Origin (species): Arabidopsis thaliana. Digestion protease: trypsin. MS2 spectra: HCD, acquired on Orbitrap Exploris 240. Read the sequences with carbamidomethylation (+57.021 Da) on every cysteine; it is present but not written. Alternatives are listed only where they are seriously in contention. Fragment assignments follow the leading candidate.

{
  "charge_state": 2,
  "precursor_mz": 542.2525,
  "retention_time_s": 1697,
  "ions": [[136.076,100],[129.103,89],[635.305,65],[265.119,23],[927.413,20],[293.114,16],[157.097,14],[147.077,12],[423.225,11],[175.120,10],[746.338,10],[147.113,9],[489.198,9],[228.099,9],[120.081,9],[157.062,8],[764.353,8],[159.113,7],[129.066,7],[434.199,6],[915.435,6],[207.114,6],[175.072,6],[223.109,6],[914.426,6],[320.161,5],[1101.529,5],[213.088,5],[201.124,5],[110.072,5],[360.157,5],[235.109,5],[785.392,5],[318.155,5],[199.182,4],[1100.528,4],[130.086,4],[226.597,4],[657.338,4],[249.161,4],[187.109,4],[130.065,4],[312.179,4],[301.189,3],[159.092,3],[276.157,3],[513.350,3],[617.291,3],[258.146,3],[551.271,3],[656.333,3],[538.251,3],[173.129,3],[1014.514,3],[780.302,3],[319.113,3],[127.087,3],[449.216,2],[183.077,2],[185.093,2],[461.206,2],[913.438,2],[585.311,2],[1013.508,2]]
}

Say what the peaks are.
immonium F 120.081; a2 129.103; y1-17 130.086; immonium Y 136.076; y1 147.113; b2 157.097; internal PD-28 185.093; internal PD 213.088; y2-18 258.146; internal YE-28 265.119; y2 276.157; internal YE 293.114; y5^2+ 318.155; b3 320.161; internal PDF 360.157; y3 423.225; internal EPDF 489.198; y4 538.251; y5-18 617.291; y5 635.305; y6-18 746.338; y6 764.353; y7 927.413

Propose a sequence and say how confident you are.
GVYEPDFEK
Confidence: 0.99

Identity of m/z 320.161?
Ion b3 is the peak at m/z 320.161: the first 3 residues (GVY), charge 1+.